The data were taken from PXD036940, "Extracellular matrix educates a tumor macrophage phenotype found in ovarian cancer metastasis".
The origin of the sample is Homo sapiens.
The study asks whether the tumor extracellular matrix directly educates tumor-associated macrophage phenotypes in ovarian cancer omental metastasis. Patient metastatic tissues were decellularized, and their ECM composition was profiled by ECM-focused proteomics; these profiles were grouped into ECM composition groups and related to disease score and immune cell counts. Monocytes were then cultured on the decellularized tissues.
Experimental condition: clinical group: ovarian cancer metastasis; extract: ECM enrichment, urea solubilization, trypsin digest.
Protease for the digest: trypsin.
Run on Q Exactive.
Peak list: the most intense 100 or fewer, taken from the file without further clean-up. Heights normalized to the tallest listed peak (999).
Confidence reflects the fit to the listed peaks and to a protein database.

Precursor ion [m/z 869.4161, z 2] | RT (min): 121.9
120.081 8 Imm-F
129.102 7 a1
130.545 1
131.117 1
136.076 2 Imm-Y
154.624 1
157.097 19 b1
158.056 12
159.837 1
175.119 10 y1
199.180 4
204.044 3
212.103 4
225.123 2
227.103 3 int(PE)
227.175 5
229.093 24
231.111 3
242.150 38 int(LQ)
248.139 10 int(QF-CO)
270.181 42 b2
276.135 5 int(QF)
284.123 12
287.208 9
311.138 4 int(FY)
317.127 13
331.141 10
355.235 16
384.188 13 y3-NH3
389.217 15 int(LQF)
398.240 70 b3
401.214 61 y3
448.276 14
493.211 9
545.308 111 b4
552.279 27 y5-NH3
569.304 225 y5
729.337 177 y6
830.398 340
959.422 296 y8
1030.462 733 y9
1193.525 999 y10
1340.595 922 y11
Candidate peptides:
  (carb)-LLQFYAETC(cam)PAPER	90%
Modified residues: carbamylation on the N-terminus and carbamidomethylation on C9 | Monoisotopic mass: 1736.8192 Da | Precursor error: -0.9 ppm | Cleavages seen: 10 of 13 | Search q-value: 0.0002 | Protein match: Unconventional myosin-Ic (MYO1C, O00159) | Residues: 153-166 | Organism: Homo sapiens | Neutral mass: 1736.818 Da | Order not shown by the fragments: E7-T8, P10-A11, P12-E13